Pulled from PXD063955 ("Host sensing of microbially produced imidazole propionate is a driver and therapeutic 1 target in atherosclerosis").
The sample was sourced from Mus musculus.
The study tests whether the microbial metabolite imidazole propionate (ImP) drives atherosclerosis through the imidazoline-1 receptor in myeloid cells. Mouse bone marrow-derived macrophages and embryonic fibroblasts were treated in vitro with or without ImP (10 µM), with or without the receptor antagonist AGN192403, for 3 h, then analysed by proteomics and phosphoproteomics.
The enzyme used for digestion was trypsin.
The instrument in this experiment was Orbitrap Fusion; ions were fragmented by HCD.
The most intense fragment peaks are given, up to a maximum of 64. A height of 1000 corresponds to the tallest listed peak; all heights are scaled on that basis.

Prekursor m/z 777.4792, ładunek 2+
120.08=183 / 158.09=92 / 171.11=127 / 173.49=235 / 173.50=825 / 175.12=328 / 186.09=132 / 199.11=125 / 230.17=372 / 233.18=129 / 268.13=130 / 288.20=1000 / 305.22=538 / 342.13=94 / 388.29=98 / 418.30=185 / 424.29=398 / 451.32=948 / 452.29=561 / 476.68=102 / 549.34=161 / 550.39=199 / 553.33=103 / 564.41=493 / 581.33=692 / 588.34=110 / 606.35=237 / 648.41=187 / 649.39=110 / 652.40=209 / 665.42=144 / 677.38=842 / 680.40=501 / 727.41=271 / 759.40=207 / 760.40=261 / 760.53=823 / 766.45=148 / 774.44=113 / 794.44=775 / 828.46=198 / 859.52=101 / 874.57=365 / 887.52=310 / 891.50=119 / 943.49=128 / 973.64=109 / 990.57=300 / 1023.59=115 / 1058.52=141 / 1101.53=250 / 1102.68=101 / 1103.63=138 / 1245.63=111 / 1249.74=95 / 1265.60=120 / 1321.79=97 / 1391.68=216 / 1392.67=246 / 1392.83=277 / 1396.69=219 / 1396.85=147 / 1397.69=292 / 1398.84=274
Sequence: [TMTpro]-FEVNPVLK[TMTpro] (confidence 99%)
Formula: C61[13C]14H122N12[15N]4O18
Monoisotopic mass: 1552.9474 Da
Bonds covered: 7 of 7
From protein: CTP synthase 1 (Ctps1, P70698)
Location: 482-489
Organism: Mus musculus
Observed mass: 1552.944 Da
Stretches of unproven order: none
Peak annotations: 120.08: imm(F) | 305.22: tag ion | 424.29: a1 | 451.32: y1 | 452.29: b1 | 553.33: a2 | 564.41: y2 | 581.33: b2 | 652.40: a3 | 680.40: b3 | 760.53: y4 | 766.45: a4 | 794.44: b4 | 874.57: y5 | 891.50: b5 | 973.64: y6 | 990.57: b6 | 1102.68: y7